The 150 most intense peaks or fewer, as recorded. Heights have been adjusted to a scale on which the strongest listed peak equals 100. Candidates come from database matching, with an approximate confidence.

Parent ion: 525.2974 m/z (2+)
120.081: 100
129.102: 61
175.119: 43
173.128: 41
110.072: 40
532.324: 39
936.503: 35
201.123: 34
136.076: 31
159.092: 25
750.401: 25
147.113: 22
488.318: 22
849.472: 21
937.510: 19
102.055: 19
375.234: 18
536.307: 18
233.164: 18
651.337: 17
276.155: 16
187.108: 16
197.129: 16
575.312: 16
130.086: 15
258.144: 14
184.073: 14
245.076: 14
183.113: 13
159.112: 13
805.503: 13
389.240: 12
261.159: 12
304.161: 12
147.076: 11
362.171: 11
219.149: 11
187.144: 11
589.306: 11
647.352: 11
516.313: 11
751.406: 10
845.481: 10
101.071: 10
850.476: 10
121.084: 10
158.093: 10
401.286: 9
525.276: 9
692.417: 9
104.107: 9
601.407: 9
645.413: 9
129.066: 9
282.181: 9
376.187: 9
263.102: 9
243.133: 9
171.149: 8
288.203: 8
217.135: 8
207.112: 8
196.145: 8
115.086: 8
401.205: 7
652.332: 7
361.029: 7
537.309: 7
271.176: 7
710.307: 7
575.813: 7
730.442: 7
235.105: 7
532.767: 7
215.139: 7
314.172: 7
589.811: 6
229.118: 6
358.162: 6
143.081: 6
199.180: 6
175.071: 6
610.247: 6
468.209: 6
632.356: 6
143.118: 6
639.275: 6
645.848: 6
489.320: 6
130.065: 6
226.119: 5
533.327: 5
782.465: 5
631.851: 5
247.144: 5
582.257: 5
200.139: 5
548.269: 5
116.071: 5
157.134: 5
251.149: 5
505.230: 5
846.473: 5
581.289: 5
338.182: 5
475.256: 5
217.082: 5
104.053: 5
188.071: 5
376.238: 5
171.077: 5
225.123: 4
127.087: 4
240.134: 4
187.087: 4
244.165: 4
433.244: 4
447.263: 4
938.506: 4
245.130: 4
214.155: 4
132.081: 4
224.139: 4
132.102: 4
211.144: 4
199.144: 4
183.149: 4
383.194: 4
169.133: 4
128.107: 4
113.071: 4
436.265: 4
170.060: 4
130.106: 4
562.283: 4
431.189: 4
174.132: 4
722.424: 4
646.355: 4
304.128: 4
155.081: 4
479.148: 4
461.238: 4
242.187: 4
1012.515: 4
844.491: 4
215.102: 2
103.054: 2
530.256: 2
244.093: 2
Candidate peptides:
- ISVVDFLEK: 99%
PTMs: none
Molecular formula: C49H80N10O15
Calculated mass: 1048.5805 Da
Precursor mass error: -0.2 ppm
Intensity explained: 38%
Neutral mass: 1048.580 Da
Order not shown by the fragments: none
Fragment annotation:
102.055: imm E
120.081: imm F
121.084: imm F iso1
129.102: y1-H2O
130.086: y1-NH3
130.106: y1-H2O iso1
147.113: y1
173.128: a2
174.132: a2 iso1
183.113: b2-H2O
201.123: b2
258.144: y2-H2O
276.155: y2
282.181: b3-H2O
314.172: internal VVD
362.171: internal VDF
376.187: internal DFL
389.240: y3
401.205: internal SVVD
461.238: internal VVDF
475.256: internal VDFL
505.230: internal DFLE
536.307: y4
537.309: y4 iso1
651.337: y5
750.401: y6
751.406: y6 iso1
849.472: y7
850.476: y7 iso1
936.503: y8
937.510: y8 iso1
938.506: y8 iso2

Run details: Biological source: Drosophila melanogaster. The peptides come from proteins digested with trypsin. Instrument: Q Exactive (fragmentation by HCD).